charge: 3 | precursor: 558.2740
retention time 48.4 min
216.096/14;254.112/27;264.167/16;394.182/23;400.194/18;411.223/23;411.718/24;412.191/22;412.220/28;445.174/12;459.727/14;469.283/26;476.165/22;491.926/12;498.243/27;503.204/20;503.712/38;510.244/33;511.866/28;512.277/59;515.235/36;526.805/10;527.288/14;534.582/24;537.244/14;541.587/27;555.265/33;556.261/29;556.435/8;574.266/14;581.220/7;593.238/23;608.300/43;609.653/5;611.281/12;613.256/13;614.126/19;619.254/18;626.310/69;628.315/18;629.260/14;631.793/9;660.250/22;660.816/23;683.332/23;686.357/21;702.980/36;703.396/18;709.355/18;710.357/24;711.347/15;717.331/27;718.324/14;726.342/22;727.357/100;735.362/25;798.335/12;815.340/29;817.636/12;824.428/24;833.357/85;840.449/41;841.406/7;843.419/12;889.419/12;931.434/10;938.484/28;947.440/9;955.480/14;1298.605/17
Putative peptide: GFNHVYDLTNTTYK, confident, 99%
Formula: C76H109N19O24 | Precursor error: +6.5 ppm | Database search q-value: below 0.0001 | Protein match: Putative tail fiber protein gp53-like C-terminal domain-containing protein (Fjoh_2057, A5FI81) | Organism: Flavobacterium johnsoniae | Neutral mass: 1671.800 Da
Annotation: 400.19 int HVY, 411.22 y3, 411.72 y7-H2O²⁺, 412.22 y7-NH3²⁺, 498.24 int FNHV, 512.28 y4, 515.24 b9-H2O²⁺, 555.27 b5, 608.30 y5-H2O, 626.31 y5, 631.79 b11²⁺, 709.36 y6-H2O, 718.32 b6, 726.34 y12-NH3²⁺, 727.36 y6, 815.34 b7-H2O, 833.36 b7, 840.45 y7, 955.48 y8

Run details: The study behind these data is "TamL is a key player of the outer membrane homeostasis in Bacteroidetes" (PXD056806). Sample source (organism): Flavobacterium johnsoniae. Enzyme used for proteolysis: trypsin. Mass spectrometer used: timsTOF Pro.